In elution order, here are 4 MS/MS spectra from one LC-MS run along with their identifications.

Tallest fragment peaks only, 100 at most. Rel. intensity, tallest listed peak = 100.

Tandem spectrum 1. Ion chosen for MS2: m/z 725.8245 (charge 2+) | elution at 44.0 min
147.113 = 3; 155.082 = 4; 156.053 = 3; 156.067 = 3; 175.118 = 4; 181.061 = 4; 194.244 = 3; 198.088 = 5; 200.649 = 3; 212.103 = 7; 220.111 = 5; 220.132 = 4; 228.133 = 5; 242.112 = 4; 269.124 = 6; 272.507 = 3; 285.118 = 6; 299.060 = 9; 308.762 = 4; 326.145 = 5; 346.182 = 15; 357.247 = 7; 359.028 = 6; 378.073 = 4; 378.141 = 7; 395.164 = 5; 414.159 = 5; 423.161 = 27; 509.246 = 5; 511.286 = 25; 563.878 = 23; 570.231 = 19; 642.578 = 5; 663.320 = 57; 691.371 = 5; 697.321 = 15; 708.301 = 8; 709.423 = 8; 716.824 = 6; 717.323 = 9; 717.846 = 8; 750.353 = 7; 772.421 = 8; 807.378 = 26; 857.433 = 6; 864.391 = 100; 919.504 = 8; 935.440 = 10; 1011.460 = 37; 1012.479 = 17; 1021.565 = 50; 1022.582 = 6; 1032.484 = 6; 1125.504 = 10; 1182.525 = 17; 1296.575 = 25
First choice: GPGGGNFGGSPGYGGGR (99%)
Intensity explained: 59%; Residues the ladder does not order: P11-G12
Peak labels:
155.082  b2
175.118  y1
212.103  b3
242.112  int GSP
269.124  b4
326.145  b5
346.182  y4
423.161  b6-NH3
509.246  y5
570.231  b7-NH3
663.320  y7
697.321  y16 2+
716.824  parent-H2O 2+
717.323  parent-H2O 2+ isotope
750.353  y8
807.378  y9
864.391  y10
1011.460  y11
1125.504  y12
1182.525  y13
1296.575  y15

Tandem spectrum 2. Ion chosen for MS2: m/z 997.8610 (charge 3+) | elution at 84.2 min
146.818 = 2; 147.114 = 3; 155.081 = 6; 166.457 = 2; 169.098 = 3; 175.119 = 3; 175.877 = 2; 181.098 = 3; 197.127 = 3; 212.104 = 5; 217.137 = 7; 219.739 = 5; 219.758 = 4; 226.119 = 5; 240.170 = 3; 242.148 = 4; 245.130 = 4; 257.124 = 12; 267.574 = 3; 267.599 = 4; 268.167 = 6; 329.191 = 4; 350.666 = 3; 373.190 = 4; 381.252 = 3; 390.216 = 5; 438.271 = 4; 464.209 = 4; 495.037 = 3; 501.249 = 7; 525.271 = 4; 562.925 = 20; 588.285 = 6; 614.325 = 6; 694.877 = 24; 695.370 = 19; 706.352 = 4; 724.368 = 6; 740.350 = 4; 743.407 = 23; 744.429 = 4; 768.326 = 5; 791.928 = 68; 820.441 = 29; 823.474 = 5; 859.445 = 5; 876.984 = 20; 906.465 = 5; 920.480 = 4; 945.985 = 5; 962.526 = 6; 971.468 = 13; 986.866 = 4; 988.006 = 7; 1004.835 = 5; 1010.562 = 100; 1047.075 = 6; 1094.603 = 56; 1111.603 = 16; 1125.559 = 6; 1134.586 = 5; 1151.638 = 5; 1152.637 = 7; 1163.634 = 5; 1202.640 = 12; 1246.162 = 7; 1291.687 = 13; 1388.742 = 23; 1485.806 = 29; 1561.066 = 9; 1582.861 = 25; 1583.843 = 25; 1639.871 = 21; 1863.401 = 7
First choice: MLQQSTNPAPGILGPPPPSFHLGGPAVGPR via the M+1 peak (85%)
Intensity explained: 67%; Residues the ladder does not order: M1-L2, P8-A9, P10-I12, P18-H21, L22-V27, G28-P29
Peak labels:
155.081  int PG
169.098  int PA
175.119  y1
212.104  int NP
217.137  a2
226.119  int APG
242.148  int LQ
245.130  b2
257.124  int QQ
268.167  int PGI
329.191  y3
373.190  b3
381.252  int PGIL
438.271  int PGILG
501.249  b4
588.285  b5
694.877  y14 2+
743.407  y15 2+
791.928  y16 2+
820.441  y17 2+
823.474  y9
876.984  y18 2+
971.468  b9
1010.562  y21 2+
1094.603  y23 2+
1151.638  y24 2+
1291.687  y13
1388.742  y14
1485.806  y15
1582.861  y16
1639.871  y17

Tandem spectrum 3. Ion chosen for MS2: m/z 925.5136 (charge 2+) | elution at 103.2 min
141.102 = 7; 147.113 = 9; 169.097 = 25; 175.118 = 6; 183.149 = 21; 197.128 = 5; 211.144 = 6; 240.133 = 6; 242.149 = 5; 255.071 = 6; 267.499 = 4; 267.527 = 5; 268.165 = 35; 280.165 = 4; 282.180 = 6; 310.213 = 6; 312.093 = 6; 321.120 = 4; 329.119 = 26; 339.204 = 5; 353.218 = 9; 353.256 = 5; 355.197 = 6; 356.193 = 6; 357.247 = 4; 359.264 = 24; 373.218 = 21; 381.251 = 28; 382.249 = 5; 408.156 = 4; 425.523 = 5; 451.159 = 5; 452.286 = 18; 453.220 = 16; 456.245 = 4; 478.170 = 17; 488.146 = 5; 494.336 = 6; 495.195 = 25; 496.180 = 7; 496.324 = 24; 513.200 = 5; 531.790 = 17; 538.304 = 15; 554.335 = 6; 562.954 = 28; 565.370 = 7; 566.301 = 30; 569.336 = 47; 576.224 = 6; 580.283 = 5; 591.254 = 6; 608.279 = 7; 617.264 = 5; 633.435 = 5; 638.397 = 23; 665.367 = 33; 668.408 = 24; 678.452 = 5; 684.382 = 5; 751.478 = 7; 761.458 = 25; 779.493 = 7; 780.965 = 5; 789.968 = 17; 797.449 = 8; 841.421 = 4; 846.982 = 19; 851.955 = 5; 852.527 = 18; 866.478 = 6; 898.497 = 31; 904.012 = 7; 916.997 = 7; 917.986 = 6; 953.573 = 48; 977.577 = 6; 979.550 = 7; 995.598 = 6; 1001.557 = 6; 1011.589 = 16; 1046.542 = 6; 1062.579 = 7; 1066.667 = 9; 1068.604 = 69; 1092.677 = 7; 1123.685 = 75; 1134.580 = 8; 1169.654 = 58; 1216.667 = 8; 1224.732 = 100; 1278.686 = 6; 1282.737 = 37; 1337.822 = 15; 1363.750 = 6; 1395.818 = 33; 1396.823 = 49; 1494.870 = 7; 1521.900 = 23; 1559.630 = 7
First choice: [+43.0058]-NNGPSLTGLTTIAAHLVK (99%)
Intensity explained: 36%; Residues the ladder does not order: P4-S5, L16-V17
Peak labels:
147.113  y1
255.071  b2-NH3
312.093  b3-NH3
329.119  b3
355.197  int GPSL
359.264  y3
408.156  b4-H2O
456.245  int PSLTG
495.195  b5-H2O
496.180  b5-NH3
496.324  y4
513.200  b5
608.279  b6-H2O
638.397  y6
751.478  y7
761.458  y15 2+
780.965  y16-H2O 2+
789.968  y16 2+
846.982  y17 2+
852.527  y8
916.997  parent-NH3 2+
953.573  y9
1066.667  y10
1123.685  y11
1224.732  y12
1337.822  y13
1521.900  y15

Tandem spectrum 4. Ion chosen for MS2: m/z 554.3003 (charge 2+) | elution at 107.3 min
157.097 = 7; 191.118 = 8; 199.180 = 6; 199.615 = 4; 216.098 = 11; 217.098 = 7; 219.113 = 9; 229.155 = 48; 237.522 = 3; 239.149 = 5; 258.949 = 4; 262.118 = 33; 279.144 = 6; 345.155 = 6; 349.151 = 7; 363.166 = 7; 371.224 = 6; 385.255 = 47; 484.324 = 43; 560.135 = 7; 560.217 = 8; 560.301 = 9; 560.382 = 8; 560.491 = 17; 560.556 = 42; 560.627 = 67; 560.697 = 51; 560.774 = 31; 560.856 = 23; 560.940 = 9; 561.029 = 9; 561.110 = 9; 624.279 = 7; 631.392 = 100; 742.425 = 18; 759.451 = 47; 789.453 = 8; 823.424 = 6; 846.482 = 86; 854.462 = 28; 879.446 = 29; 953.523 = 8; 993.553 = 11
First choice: [+43.0058]-AFSQFVRPL (99%)
Intensity explained: 55%; Residues the ladder does not order: P8-L9
Peak labels:
216.098  int SQ
229.155  y2
262.118  b2
345.155  int FSQ-H2O
349.151  b3
363.166  int FSQ
385.255  y3
484.324  y4
624.279  b5
631.392  y5
742.425  y6-NH3
759.451  y6
846.482  y7
879.446  b7
993.553  y8

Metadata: Derived from Homo sapiens. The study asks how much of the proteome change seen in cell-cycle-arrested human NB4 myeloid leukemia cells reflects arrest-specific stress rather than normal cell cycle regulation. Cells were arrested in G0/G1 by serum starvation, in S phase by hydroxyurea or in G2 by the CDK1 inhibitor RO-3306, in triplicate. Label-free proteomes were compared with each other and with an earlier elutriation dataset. Sample details: strain: NB4; material: cells; medium: RPMI-1640; method: label-free nanoLC-MS/MS, Q Exactive, Top10 HCD. Fragmentation method: HCD.